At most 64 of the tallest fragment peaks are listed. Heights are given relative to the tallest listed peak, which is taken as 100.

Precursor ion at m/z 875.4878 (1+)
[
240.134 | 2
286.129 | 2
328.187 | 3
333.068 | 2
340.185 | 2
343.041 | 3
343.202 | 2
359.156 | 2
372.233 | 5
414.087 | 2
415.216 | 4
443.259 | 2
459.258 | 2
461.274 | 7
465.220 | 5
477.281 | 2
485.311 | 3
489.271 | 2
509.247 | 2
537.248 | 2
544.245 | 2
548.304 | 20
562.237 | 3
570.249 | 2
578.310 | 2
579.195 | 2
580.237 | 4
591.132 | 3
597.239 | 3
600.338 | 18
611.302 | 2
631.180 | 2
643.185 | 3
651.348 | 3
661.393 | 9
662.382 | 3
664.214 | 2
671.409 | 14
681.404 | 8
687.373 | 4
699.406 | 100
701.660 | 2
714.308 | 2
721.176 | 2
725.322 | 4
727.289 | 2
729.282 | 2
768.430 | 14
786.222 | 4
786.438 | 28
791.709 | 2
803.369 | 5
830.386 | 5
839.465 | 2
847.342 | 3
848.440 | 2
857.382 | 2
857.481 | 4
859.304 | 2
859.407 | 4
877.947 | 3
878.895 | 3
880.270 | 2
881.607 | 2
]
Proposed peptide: DVLSGKVSA, probability 99%
Molecular formula: C37H66N10O14
Error: +5.2 ppm
Bond coverage: 6 of 8
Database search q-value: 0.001
Protein match: Eukaryotic translation initiation factor 3 subunit F (EIF3F, O00303)
Location: 292-300
Observed mass: 874.481 Da
Order not fixed by the main ion series: D1-V2, G5-K6
Ions assigned: b3 328.19, b4 415.22, y5-H2O 443.26, y5 461.27, y6 548.30, b6 600.34, y7 661.39, a7 671.41, b7-H2O 681.40, b7 699.41, b8-H2O 768.43, b8 786.44, precursor-H2O 857.48

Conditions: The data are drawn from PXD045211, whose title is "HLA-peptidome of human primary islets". Sampled organism(s): Homo sapiens. Conditions of this sample: material: pancreatic islets; clinical group: non-diabetic donor; treatment: none (untreated); extract: HLA class I-bound peptides (W6/32 immunoprecipitation). Protease digestion: not performed. What were the spectra measured on? timsTOF SCP.